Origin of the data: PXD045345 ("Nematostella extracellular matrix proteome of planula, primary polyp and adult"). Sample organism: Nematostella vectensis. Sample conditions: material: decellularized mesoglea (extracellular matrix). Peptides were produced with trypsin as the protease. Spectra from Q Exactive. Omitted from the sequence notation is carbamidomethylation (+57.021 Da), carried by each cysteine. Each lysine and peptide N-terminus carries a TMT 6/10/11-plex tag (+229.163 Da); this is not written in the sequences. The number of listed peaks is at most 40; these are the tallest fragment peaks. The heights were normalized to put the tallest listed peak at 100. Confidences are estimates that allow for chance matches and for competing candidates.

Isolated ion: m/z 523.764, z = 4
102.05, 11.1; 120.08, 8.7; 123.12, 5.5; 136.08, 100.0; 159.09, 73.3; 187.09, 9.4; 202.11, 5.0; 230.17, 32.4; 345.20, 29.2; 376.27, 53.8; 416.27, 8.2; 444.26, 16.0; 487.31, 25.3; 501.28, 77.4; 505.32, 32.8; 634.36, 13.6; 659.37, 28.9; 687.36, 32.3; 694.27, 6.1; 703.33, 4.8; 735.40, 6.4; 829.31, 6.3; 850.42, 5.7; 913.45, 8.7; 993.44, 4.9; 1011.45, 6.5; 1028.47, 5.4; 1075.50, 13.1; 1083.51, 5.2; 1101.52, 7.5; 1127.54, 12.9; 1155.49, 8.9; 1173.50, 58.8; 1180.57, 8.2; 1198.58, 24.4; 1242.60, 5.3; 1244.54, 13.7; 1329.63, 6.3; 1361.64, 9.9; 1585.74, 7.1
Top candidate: DVGWYAVDAITEEK plus a calcium ion in place of two protons (+37.947 Da), site not determined - 0.90
Protein match: FAD-dependent oxidoreductase (NEMVEDRAFT_v1g89573, A7RQ00)
Protein's organism: Nematostella vectensis
Assigned peaks:
102.05,imm E
136.08,imm Y
159.09,imm W
230.17,cleaved tag
345.20,b1
376.27,y1
416.27,a2
444.26,b2
487.31,y2-H2O
501.28,b3
505.32,y2
634.36,y3
659.37,a4
687.36,b4
703.33,y10++
735.40,y4
850.42,b5
1155.49,b8-H2O
1173.50,b8
1242.60,y9
1244.54,b9